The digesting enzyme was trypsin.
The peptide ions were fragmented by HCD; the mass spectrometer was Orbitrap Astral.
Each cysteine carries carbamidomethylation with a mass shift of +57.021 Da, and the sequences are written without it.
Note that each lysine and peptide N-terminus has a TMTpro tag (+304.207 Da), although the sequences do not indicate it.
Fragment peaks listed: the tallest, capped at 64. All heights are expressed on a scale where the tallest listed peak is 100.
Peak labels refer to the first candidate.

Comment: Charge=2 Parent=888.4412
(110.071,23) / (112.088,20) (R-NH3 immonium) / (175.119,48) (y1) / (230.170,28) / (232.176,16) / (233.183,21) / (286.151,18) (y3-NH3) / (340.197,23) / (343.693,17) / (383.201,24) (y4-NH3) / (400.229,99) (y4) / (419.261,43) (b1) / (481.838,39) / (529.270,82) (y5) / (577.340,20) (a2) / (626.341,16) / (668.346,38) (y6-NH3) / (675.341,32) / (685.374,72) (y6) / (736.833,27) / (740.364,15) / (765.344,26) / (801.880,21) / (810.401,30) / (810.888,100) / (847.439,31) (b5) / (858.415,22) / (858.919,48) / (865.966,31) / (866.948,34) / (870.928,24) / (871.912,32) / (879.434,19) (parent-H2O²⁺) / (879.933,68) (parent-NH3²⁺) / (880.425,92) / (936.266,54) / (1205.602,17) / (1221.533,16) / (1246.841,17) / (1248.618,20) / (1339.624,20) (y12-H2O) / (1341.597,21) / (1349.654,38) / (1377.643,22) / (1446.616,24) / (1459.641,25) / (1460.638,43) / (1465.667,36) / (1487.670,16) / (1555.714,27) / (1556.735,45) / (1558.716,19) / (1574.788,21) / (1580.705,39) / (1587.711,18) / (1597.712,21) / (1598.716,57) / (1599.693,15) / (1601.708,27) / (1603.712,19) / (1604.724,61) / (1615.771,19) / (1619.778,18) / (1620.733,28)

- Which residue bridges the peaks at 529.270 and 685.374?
  The residue matching the gap of 156.104 is arginine (R), residue mass 156.101.

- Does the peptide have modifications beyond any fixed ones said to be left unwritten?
  No, none.

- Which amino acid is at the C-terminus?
  R, arginine.

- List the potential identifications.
  NWGGQEDREPAGR
Certainty: 99%